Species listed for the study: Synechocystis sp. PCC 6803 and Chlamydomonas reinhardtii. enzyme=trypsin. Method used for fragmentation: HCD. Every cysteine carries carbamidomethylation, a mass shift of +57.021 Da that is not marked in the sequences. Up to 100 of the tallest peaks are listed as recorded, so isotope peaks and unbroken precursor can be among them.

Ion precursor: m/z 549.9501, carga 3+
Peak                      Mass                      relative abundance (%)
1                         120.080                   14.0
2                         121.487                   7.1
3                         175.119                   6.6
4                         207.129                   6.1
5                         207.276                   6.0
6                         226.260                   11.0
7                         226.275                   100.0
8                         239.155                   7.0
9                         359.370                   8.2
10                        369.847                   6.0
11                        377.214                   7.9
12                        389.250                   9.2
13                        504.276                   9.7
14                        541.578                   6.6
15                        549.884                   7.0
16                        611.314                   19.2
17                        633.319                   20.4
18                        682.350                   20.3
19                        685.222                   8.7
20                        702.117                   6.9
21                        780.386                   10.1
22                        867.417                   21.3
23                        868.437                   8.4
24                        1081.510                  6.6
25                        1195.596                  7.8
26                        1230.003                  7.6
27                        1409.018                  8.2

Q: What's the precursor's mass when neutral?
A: The neutral mass is 1646.828 Da, from (m/z − 1.00728) × 3.

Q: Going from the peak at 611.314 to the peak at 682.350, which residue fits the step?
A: It works out to 71.036, which fits alanine (A) (residue mass 71.037).

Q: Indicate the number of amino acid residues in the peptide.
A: Its length is 14 residues.

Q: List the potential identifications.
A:
* LERPDAVSFEDTLR: 0.99

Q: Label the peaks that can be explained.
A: y1 +R at 175.119 | y3 +TL at 389.250 | y4 +D at 504.276 | y5 +E at 633.319 | y6 +F at 780.386 | y7 +S at 867.417 | b5 at 611.314 | b6 +A at 682.350 | F immonium at 120.080

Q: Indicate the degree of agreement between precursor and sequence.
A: The m/z calculates to 549.9494, so the error is +1.3 ppm.

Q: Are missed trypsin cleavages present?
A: No missed sites.

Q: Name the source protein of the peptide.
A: NADP-dependent oxidoreductase domain-containing protein (CHLRE_10g461900v5, A0A2K3DBZ5, Chlamydomonas reinhardtii), residues 194 to 207.